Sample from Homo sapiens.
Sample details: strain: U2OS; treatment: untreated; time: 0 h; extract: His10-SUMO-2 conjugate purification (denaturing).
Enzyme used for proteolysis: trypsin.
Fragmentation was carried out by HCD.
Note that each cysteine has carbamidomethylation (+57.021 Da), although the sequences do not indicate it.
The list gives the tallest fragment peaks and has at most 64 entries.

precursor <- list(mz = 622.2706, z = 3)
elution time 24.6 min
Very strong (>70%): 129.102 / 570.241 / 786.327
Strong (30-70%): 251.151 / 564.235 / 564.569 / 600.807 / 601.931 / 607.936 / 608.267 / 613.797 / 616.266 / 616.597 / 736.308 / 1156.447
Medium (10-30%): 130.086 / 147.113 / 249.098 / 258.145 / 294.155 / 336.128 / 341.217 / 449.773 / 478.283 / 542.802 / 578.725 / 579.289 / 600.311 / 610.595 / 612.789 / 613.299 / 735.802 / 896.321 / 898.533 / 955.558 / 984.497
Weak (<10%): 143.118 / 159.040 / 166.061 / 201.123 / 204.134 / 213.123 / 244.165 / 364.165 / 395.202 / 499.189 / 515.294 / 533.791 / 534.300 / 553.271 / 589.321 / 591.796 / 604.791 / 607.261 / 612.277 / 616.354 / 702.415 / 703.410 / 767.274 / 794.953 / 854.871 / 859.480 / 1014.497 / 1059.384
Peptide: IHTGERPYECEECGK
Confidence: 0.60
Peaks accounted for:
y(1)	147.11
y(2)	204.13
y(3)	364.17
b(2)	251.15
y(1)-H2O	129.10
y(1)-NH3	130.09
precursor-H2O^3+	616.27
precursor-NH3^3+	616.60